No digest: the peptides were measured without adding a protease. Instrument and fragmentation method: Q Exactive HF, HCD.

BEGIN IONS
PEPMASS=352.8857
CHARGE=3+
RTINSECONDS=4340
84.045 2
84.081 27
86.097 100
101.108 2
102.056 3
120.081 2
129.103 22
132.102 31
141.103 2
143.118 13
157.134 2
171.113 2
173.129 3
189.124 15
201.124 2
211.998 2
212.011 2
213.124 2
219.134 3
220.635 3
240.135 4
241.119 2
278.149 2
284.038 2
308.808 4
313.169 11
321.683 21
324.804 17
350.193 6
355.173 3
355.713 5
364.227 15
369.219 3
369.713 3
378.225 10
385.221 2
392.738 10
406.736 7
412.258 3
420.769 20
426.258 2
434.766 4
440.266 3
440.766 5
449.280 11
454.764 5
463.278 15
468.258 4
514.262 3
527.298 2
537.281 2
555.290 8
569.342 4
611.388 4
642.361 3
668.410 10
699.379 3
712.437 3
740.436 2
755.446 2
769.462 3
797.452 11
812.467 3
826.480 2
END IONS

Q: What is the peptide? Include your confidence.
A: KEVERILGL
Confidence: 99%

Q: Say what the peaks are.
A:
84.045  imm. E-H2O
84.081  imm. K-NH3
86.097  imm. L/I
101.108  a1
102.056  imm. E
132.102  y1
171.113  y2-H2O
189.124  y2
240.135  b2-H2O
241.119  b2-NH3
313.169  b5-NH3(2+)
321.683  b5(2+)
369.219  b6-H2O(2+)
369.713  b6-NH3(2+)
378.225  b6(2+)
385.221  VER internal
426.258  b7-NH3(2+)
434.766  b7(2+)
454.764  b8-NH3(2+)
463.278  b8(2+)
514.262  EVER internal
642.361  b5
755.446  b6

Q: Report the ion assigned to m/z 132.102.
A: At m/z 132.102 the ion is y1, which denotes the last residue (L), charge 1+.

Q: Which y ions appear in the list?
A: y1 and y2.

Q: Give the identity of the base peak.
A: m/z 86.097 is identified as imm. L/I, representing the immonium ion of leucine or isoleucine.

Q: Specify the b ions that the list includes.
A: b5, b6, b7 and b8.